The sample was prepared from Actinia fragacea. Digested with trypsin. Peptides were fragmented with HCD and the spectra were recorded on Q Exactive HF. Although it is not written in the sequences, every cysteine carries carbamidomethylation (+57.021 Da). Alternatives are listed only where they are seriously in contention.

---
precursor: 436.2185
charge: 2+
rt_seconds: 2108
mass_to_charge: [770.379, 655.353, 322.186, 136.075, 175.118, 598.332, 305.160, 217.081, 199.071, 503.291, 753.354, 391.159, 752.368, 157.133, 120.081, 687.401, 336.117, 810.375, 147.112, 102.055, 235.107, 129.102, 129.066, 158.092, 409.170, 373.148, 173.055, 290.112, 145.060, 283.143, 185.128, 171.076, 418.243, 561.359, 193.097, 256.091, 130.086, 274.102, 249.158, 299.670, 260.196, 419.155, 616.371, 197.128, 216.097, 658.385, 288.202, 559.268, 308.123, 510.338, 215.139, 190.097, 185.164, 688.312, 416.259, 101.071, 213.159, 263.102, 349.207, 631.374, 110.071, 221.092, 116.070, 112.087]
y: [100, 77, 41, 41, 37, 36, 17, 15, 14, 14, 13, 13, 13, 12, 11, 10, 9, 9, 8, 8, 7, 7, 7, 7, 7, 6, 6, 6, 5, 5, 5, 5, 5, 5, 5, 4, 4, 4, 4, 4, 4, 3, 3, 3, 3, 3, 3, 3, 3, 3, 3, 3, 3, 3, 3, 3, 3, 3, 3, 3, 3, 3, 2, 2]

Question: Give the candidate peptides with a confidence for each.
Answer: TN(+0.98)GYIFR
Estimated confidence: 99%
Could also be: none in contention

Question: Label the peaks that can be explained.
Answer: 175.12 (y1), 322.19 (y2), 598.33 (y4), 299.67 (y4++), 655.35 (y5), 770.38 (y6), 217.08 (b2), 274.10 (b3), 158.09 (y1-NH3), 305.16 (y2-NH3), 418.24 (y3-NH3), 753.35 (y6-NH3), 199.07 (b2-H2O), 256.09 (b3-H2O), 419.16 (b4-H2O), 145.06 (N(+0.98)G-CO internal), 173.06 (N(+0.98)G internal), 193.10 (GY-CO internal), 221.09 (GY internal), 336.12 (N(+0.98)GY internal), 112.09 (R-NH3 immonium), 120.08 (F immonium), 136.08 (Y immonium)

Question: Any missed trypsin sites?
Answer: Missed sites: 0.